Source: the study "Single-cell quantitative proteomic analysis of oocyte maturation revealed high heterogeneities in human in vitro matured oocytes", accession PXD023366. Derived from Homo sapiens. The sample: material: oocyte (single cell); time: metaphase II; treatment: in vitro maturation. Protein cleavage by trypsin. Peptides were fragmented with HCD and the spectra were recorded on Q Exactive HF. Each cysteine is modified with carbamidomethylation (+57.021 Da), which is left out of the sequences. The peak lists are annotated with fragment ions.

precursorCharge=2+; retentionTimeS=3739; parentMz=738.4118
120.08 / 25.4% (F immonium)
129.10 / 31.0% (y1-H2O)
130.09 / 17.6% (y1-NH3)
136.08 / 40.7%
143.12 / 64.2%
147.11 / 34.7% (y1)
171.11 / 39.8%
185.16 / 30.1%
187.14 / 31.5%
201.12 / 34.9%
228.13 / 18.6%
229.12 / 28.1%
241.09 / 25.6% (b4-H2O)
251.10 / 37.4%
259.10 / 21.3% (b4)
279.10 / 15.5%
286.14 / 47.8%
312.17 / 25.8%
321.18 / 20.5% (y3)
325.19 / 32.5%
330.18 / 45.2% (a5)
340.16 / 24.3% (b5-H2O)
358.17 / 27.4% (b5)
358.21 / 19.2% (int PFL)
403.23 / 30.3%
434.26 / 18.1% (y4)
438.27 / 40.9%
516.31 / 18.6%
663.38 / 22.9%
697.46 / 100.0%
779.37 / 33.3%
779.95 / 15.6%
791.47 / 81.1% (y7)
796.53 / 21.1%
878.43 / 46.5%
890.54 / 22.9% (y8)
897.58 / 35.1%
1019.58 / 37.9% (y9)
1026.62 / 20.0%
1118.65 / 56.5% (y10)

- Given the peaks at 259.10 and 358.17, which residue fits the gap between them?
  Difference 99.07, in line with valine (V) (residue mass 99.07).

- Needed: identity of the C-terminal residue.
  Residue: lysine (K).

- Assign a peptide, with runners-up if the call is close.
  GGSGVVEVPFLLSSK
Confidence in the match: 99%

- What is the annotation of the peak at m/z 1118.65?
  m/z 1118.65 is identified as y10, representing the last 10 residues (VEVPFLLSSK), charge 1+.